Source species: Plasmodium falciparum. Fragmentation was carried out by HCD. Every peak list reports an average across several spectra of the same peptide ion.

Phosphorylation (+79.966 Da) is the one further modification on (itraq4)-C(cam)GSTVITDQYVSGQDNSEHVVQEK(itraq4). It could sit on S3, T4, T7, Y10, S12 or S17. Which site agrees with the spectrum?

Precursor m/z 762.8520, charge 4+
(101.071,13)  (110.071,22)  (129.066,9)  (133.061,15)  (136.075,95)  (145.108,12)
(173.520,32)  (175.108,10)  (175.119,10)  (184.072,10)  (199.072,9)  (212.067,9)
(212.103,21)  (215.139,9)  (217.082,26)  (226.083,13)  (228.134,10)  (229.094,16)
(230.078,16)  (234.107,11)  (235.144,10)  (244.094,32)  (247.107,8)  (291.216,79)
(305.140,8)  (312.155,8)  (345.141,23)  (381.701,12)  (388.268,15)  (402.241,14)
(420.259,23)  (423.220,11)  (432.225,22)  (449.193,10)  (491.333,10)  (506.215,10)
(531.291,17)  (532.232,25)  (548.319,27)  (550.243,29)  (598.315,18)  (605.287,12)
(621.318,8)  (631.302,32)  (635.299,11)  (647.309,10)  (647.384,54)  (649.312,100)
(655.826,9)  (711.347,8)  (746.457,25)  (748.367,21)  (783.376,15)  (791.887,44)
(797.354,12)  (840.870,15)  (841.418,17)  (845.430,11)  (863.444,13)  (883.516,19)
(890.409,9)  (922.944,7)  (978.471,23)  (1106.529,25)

What is seen for y9²⁺ at 647.309 and y12²⁺ at 797.354 fits S17 and does not fit S12. Localization to S17 is in line with y9²⁺ at 647.309, y12²⁺ at 797.354 and y13²⁺ at 840.870; localization to Y10 is not. S17 fits y13²⁺ at 840.870, b8 at 978.471 and b9 at 1106.529; the alternative, T7, fails to. The site is S17, that is, (itraq4)-C(cam)GSTVITDQYVSGQDNS(ph)EHVVQEK(itraq4).

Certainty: high
Interpreted peaks: y1 +K(itraq4) (291.216) | y2 +E (420.259) | y3 +Q (548.319) | y4 +V (647.384) | y5 +V (746.457) | y6 +H (883.516) | y9²⁺ +NS(ph)E (647.309) | y12²⁺ +GQD (797.354) | y13²⁺ +S (840.870) | y14²⁺ +V (890.409) | b1 +(itraq4)-C(cam) (305.140) | b3 +GS (449.193) | b4 +T (550.243) | b5 +V (649.312) | b7 +IT (863.444) | b8 +D (978.471) | b9 +Q (1106.529) | y3-NH3 (531.291) | y9-H3PO4²⁺ (598.315) | y10-H3PO4²⁺ (655.826) | y12-H3PO4²⁺ (748.367) | y13-H3PO4²⁺ (791.887) | y14-H3PO4²⁺ (841.418) | y15-H3PO4²⁺ (922.944) | b4-H2O (532.232) | b5-H2O (631.302) | b7-H2O (845.430) | a5 (621.318) | TD-H2O internal (199.072) | IT internal (215.139) | TD internal (217.082) | VQ internal (228.134) | DN internal (230.078) | DQ internal (244.094) | TDQ internal (345.141) | Imm-Q (101.071) | Imm-H (110.071) | Imm-Y (136.075) | tag ion (145.108)